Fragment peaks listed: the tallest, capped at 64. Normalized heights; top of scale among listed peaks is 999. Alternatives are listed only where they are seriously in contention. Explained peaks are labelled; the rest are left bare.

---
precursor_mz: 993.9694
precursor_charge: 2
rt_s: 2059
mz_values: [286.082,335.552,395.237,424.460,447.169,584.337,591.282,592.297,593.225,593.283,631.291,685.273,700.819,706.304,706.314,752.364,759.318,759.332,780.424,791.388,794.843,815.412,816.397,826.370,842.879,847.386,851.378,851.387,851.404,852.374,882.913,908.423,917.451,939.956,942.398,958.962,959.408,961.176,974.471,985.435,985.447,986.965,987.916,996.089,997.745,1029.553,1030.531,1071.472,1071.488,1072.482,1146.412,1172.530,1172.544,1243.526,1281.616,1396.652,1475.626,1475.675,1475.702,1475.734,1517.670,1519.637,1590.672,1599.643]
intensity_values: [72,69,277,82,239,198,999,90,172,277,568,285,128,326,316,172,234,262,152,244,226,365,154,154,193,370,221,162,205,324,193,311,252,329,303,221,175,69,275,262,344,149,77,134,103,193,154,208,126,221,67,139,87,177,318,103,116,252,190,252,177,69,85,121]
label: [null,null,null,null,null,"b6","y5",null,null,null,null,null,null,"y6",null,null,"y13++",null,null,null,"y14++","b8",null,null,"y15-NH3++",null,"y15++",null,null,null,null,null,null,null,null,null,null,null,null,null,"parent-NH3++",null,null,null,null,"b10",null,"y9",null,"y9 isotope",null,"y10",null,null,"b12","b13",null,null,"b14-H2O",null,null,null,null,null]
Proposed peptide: TAIIANC(cam)ATIDHDPSEMK, 99%
PTMs: carbamidomethylation on C7 | Formula: C82H135N23O30S2 | Error: +2.8 ppm | Share of listed intensity explained: 32% | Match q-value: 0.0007 | Source protein: dTDP-4-dehydrorhamnose 3,5-epimerase (NEF87_004329, A0ABY6I012) | Neutral mass: 1985.924 Da | Residues whose order the peaks leave open: T1-I3, C7-A8, D11-H12, P14-K18

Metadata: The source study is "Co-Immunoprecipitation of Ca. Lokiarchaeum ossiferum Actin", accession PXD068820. Sample species: Candidatus Lokiarchaeum ossiferum. Experimental condition: material: formaldehyde-crosslinked cell lysate; treatment: IgG beads (control); extract: immunoprecipitation, on-bead digest. Protein digestion was performed with trypsin. Acquisition instrument: timsTOF HT.